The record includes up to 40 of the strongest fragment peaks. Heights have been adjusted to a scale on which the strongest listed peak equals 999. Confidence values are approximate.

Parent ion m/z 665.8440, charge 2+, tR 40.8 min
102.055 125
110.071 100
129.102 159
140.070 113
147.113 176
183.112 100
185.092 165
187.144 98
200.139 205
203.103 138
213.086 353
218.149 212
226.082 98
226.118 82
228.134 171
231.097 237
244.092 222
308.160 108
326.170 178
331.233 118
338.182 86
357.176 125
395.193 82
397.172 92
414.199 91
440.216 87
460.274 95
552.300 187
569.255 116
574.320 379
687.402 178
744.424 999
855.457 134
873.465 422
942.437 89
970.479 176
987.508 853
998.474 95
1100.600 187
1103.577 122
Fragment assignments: 147.113 y1, 218.149 y2, 331.233 y3, 460.274 y4, 574.320 y5, 687.402 y6, 744.424 y7, 873.465 y8, 987.508 y9, 1100.600 y10, 231.097 b2, 129.102 y1-H2O, 200.139 y2-H2O, 855.457 y8-H2O, 970.479 y9-NH3, 213.086 b2-H2O, 326.170 b3-H2O, 440.216 b4-H2O, 569.255 b5-H2O, 102.055 a1, 203.103 a2, 226.082 int. NE-H2O, 228.134 int. IN, 244.092 int. NE, 357.176 int. INE, 414.199 int. INEG
Plausible peptides:
1. ETINEGINELAK (0.99)
Elemental formula: C56H95N15O22; Theoretical neutral mass: 1329.6776 Da; Mass error: -3.1 ppm; Explained intensity: 80%

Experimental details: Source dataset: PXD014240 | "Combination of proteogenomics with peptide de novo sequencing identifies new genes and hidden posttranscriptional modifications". The biological source of the sample is Sordaria macrospora. Sample conditions: strain: R19027 (wild type); genotype: wild type; genome: PRJNA391581; material: mycelium; time: 7 days; medium: BMM liquid medium; method: trypsin digestion, pH 8. Cleavage enzyme: trypsin.